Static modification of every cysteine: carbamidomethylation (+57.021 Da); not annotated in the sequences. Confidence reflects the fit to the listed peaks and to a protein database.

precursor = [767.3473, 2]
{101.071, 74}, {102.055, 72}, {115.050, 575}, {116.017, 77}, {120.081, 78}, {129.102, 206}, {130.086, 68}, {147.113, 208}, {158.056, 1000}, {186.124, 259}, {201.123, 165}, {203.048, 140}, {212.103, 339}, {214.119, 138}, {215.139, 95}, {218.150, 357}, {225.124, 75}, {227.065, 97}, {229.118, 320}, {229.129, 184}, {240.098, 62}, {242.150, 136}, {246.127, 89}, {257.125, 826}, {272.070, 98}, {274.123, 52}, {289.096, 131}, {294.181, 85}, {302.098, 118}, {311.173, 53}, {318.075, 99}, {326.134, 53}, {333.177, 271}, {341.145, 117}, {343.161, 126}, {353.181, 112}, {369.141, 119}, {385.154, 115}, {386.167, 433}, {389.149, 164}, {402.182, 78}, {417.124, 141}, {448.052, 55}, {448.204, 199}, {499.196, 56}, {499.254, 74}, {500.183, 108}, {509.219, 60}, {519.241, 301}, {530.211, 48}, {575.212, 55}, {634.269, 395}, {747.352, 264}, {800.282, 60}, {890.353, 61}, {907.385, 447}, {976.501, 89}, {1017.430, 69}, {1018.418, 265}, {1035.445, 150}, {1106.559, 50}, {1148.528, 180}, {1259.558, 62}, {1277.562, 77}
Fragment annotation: {"101.071": "immonium Q", "102.055": "immonium E", "129.102": "y1-H2O+", "130.086": "y1-NH3+", "147.113": "y1+", "158.056": "b1+", "201.123": "y2-NH3+", "218.150": "y2+", "229.118": "internal-VE", "229.129": "a2+", "240.098": "b2-NH3+", "242.150": "internal-LQ", "246.127": "internal-CL-CO", "257.125": "b2+", "274.123": "internal-CL", "289.096": "internal-QC", "302.098": "internal-DAD", "333.177": "y3+", "369.141": "b3-NH3+", "386.167": "b3+", "389.149": "internal-CLD", "402.182": "internal-LQC", "417.124": "internal-DADD", "448.204": "y4+", "499.254": "b4+", "509.219": "y9-H2O++", "519.241": "y5+", "634.269": "y6+", "747.352": "y7+", "890.353": "y8-NH3+", "907.385": "y8+", "1017.430": "y9-H2O+", "1018.418": "y9-NH3+", "1035.445": "y9+", "1148.528": "y10+", "1259.558": "y11-H2O+", "1277.562": "y11+"}
Top hit: (carb)-NVELQCLDADDAK
Chance of being right: 0.99
Elemental formula: C61H100N18O26S; Calculated mass: 1532.6777 Da; Precursor mass error: +1.5 ppm; Intensity explained: 71%; Source protein: Band 3 anion transport protein (SLC4A1, P02730); Residues: 880-892; Species: Homo sapiens; Observed mass: 1532.680 Da; Stretches of unproven order: none

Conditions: Species of origin: Homo sapiens. The sample: clinical group: histologically normal; time: adult; material: adrenal gland; extract: basic reversed-phase peptide fractionation; method: basic reversed-phase fractionation, LTQ Orbitrap Velos; fraction: 32. The digestion used trypsin. Dissociation method: HCD.